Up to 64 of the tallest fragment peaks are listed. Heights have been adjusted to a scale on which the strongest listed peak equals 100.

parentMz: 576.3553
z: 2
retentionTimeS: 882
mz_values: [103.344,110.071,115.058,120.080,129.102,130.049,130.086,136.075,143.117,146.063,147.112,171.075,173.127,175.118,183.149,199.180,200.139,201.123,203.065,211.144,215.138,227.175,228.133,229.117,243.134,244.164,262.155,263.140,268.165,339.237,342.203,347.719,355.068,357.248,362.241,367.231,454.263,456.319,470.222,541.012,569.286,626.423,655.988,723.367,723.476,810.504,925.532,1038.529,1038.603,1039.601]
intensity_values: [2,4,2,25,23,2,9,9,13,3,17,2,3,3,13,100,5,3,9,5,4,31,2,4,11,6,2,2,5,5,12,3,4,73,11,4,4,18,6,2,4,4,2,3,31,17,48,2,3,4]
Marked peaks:
147.112 → y1 +K
357.248 → y3 +PI
456.319 → y4 +V
626.423 → y6 +GI
723.476 → y7 +P
362.241 → y7^2+
810.504 → y8 +S
925.532 → y9 +D
227.175 → b2 +LL
342.203 → b3 +D
129.102 → y1-H2O
130.086 → y1-NH3
339.237 → y3-H2O
454.263 → y9-H2O^2+
199.180 → a2
183.149 → PI-CO internal
201.123 → LD-CO internal
203.065 → DS internal
211.144 → PI internal
229.117 → LD internal
268.165 → PGI internal
367.231 → PGIV internal
First choice: LLDSPGIVPIK, 99%
Modifications: none; Theoretical neutral mass: 1150.6962 Da; Cleavages seen: 7 of 10; From protein: Guanine nucleotide-binding protein-like 3 homolog (gnl3, Q54KS4); Protein's organism: Dictyostelium discoideum; Residues whose order the peaks leave open: G6-I7, P9-I10

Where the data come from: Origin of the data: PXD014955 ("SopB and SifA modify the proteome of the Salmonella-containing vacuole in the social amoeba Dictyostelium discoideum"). Species in the dataset: Dictyostelium discoideum and Salmonella enterica subsp. enterica serovar Typhimurium str. 14028S. Sample conditions: fraction: gel slice 4. Digest: trypsin. The spectra come from Q Exactive, and fragmentation was by HCD.